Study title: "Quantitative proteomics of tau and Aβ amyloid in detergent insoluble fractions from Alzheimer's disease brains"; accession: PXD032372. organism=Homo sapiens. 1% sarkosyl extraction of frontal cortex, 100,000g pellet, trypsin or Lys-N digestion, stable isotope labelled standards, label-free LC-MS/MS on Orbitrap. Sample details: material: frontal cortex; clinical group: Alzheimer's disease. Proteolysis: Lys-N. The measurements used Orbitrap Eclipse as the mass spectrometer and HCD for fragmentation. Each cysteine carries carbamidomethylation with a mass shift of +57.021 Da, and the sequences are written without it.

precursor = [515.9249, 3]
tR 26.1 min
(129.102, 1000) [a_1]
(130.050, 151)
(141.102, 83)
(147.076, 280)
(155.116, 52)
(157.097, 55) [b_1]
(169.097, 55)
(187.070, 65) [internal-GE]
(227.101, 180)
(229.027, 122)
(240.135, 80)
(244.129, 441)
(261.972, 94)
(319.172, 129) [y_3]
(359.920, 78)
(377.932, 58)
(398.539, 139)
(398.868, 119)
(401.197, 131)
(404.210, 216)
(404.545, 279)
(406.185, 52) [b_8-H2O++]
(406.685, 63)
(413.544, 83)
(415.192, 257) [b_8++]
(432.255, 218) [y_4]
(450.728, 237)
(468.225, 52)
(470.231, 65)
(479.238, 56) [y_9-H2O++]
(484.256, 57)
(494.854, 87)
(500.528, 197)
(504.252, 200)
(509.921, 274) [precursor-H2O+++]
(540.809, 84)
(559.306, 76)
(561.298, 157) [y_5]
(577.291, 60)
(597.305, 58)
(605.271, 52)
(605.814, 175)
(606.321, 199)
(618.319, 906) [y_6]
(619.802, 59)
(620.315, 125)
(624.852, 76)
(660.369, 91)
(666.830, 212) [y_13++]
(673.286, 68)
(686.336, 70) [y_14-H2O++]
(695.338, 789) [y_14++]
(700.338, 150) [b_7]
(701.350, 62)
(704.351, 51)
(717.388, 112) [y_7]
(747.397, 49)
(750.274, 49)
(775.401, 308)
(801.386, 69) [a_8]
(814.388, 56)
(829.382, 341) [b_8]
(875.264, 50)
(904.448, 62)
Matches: {"[+27.9949]-KGGSRGEEVGELSRG": "strong, 90%"}
Modifications: formylation on the N-terminus
Mass error: -0.9 ppm
Organism: Homo sapiens
Order taken from the database: G3-E7, S13-G15